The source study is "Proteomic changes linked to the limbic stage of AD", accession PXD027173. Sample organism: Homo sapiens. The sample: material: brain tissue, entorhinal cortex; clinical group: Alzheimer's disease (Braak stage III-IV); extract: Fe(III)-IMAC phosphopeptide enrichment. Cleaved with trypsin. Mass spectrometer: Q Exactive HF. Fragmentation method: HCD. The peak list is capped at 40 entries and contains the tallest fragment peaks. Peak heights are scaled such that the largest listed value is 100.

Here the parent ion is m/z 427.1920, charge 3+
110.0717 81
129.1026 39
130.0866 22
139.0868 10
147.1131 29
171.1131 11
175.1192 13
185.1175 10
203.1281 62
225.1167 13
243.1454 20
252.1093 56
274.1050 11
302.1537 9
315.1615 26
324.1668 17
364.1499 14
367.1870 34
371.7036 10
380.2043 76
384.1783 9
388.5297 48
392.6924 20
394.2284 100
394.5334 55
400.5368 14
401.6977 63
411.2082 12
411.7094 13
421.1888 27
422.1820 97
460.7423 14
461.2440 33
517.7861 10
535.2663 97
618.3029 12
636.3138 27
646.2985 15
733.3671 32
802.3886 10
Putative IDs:
#1 HNKS(+79.97)PTLSC(+57.02)R (99%)
Modified residues: phosphorylation on S4 and carbamidomethylation on C9; Formula: C48H83N18O19PS; Precursor mass error: +0.1 ppm; Intensity explained: 60%; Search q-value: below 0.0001; Protein: Rho GTPase-activating protein 21 (ARHGAP21, Q5T5U3); Residues: 1511-1520; Precursor neutral mass: 1278.554 Da
Labelled peaks: [(110.0717, "imm H"), (175.1192, "y1"), (225.1167, "b4-98^2"), (243.1454, "internal-NK"), (252.1093, "b2"), (274.1050, "b4^2"), (324.1668, "b6-98^2"), (364.1499, "b6-18^2"), (367.1870, "y6^2"), (380.2043, "b3"), (394.5334, "p-98^3"), (401.6977, "y7-98^2"), (421.1888, "p-18^3"), (422.1820, "y3"), (535.2663, "y4"), (618.3029, "y5-18"), (636.3138, "y5"), (733.3671, "y6"), (802.3886, "y7-98")]